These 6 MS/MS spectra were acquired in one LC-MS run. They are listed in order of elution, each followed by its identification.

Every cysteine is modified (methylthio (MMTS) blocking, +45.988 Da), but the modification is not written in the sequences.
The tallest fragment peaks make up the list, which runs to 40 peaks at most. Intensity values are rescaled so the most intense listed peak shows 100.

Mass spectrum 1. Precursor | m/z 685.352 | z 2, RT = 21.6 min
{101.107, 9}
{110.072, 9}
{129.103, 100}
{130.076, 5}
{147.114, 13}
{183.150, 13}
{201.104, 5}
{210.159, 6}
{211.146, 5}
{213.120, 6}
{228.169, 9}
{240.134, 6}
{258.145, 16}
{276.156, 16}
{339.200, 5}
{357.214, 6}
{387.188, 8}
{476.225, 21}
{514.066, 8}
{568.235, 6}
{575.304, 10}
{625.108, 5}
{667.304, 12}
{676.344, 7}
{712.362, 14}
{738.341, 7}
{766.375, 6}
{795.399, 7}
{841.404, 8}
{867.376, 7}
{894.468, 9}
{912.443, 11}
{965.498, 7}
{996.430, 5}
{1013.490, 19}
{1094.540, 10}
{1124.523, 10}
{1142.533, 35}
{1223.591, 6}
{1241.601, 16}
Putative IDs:
  KVETAEHVAEEK - secure, 99%
Modified residues: none
Explained intensity: 77%
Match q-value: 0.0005
Species: Solanum tuberosum
Residues whose order the peaks leave open: none
Fragment assignments: 129.10: y1-18, 1142.53: y10, 1013.49: y9, 258.15: y2-18, 1241.60: y11, 276.16: y2, 712.36: y6, 147.11: y1, 912.44: y8, 1094.54: b10, 1124.52: y10-18, 575.30: y5, 110.07: immonium H, 101.11: a1, 894.47: b8, 228.17: b2, 387.19: y3-18, 841.40: y7, 676.34: parent-18^2, 795.40: b7, 965.50: b9, 1223.59: b11, 210.16: b2-18, 357.21: b3, 339.20: b3-18, 211.15: b2-17

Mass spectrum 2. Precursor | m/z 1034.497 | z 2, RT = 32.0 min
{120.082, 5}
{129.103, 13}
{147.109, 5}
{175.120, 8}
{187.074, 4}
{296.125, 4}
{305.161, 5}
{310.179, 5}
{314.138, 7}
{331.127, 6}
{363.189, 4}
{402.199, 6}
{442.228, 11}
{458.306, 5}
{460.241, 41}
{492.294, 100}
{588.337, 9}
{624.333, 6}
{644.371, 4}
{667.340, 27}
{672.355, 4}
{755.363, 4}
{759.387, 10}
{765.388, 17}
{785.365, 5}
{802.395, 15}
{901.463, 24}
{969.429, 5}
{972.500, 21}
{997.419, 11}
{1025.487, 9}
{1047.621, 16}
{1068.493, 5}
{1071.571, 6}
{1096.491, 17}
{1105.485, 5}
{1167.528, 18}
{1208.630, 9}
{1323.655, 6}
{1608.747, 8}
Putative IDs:
  SGEGVESVDHVAPSEKPSEK - probable, 90%
Modified residues: none
Explained intensity: 45%
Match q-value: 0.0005
Residues whose order the peaks leave open: S1-G4, V5-V8, P13-E15, S18-K20
Fragment assignments: 460.24: y4, 901.46: y8, 972.50: y9, 1167.53: b12, 1096.49: b11, 129.10: y1-18, 442.23: y4-18, 997.42: b10, 588.34: y5, 1025.49: parent-18^2, 1208.63: y11, 1608.75: b16, 1323.66: y12, 331.13: b4, 1071.57: y10, 1068.49: a11, 969.43: a10, 363.19: y3

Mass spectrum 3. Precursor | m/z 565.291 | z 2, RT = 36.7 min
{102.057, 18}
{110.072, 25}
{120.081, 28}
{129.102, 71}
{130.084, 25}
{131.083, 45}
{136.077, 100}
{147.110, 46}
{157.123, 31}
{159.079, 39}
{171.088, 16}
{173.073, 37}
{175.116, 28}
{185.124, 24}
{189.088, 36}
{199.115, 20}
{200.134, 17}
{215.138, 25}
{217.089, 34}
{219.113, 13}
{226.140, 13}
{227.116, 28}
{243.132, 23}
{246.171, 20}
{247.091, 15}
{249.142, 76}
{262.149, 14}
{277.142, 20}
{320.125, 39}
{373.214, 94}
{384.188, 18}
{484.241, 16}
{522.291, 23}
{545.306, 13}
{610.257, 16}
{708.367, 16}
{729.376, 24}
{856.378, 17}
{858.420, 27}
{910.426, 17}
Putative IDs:
  SALEEVQPEK - secure, 99%
Modified residues: none
Explained intensity: 32%
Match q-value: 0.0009
Residues whose order the peaks leave open: S1-A2, E5-Q7, P8-E9
Fragment assignments: 373.21: y3, 129.10: y1-18, 147.11: y1, 131.08: a2, 159.08: b2, 858.42: y7, 130.08: y1-17, 729.38: y6, 484.24: y4-17

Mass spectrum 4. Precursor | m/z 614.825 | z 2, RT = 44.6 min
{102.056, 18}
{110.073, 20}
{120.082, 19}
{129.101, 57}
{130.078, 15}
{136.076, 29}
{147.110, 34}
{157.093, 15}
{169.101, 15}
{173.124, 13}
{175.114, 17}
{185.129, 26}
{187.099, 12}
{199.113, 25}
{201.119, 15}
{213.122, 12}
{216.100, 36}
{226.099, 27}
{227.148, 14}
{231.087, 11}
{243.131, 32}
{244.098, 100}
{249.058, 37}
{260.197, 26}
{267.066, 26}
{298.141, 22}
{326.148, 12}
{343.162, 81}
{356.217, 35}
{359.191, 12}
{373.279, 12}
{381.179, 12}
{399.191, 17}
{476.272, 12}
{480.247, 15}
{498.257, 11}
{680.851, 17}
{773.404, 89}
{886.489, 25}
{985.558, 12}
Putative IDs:
  NEVIPAETVEK - secure, 99%
Modified residues: none
Explained intensity: 40%
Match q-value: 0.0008
Residues whose order the peaks leave open: N1-E2, P5-E7, T8-E10
Fragment assignments: 773.40: y7, 343.16: b3, 129.10: y1-18, 216.10: a2, 147.11: y1, 886.49: y8, 298.14: internal PAE, 102.06: immonium E, 399.19: internal PAET, 985.56: y9, 476.27: y4, 498.26: internal PAETV

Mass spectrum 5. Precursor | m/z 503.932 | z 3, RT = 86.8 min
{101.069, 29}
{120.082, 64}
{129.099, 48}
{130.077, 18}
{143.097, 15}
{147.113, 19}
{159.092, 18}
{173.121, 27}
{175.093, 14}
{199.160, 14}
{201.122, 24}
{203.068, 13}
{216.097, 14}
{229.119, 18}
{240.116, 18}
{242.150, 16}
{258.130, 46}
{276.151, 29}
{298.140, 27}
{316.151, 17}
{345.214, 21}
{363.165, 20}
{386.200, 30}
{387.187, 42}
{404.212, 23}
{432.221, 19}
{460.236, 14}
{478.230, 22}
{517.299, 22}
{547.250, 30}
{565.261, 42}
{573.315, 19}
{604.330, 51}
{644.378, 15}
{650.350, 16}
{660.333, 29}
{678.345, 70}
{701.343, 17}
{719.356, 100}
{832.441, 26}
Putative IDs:
  KSFDSLLDSLQEK - secure, 99%
Modified residues: none
Explained intensity: 66%
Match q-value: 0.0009
Residues whose order the peaks leave open: K1-S2, F3-D4, Q11-E12
Fragment assignments: 719.36: y6, 678.35: b6, 120.08: immonium F, 604.33: y5, 387.19: y3-17, 565.26: b5, 386.20: y3-18, 547.25: b5-18, 660.33: b6-18, 298.14: internal DSL-18, 832.44: y7, 201.12: internal SL, 404.21: y3, 478.23: b4, 517.30: y4, 147.11: y1, 432.22: y11^3, 229.12: internal LD, 701.34: y6-18, 316.15: internal DSL, 242.15: internal LQ, 650.35: a6, 203.07: internal DS

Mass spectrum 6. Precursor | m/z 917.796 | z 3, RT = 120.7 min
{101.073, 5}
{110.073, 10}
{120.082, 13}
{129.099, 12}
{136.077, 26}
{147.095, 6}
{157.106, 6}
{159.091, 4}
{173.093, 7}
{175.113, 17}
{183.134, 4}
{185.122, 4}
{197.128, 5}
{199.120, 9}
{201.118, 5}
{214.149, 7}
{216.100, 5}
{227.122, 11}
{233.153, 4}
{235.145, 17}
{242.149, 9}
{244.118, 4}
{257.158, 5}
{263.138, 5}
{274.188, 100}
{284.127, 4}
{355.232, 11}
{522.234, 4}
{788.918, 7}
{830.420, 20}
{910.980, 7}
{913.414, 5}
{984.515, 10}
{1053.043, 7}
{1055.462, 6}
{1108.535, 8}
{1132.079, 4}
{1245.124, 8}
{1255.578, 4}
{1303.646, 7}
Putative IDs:
  VYPEGTHFMIPWFERPVIYDVR - probable, 90%
Modified residues: none
Explained intensity: 63%
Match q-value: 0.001
Residues whose order the peaks leave open: V1-Y2, P3-E4, G5-T6, M9-I10, P11-D20, V21-R22
Fragment assignments: 274.19: y2, 136.08: immonium Y, 830.42: y20^3, 235.15: a2, 120.08: immonium F, 110.07: immonium H, 984.52: y15^2, 1245.12: y20^2, 788.92: y12^2, 910.98: y14^2, 1053.04: y16^2, 263.14: b2, 913.41: b8-18, 257.16: y2-17, 197.13: internal PV, 522.23: internal PEGTH, 284.13: internal PEG, 159.09: immonium W, 1132.08: y18^2

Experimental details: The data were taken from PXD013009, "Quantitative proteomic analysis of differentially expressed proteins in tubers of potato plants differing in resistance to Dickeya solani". In terms of species, the sample is from Solanum tuberosum. The study compares tuber proteomes of potato cultivars and diploid Solanum hybrid clones that are highly resistant or susceptible to the soft-rot bacterium Dickeya solani. Tubers were wounded and inoculated with bacteria, mock-inoculated with water, or left intact, and sampled 8 hours later for label-free proteomics. Recorded for this sample: material: tuber tissue. The proteins were cleaved with trypsin. The measurements were made on Q Exactive.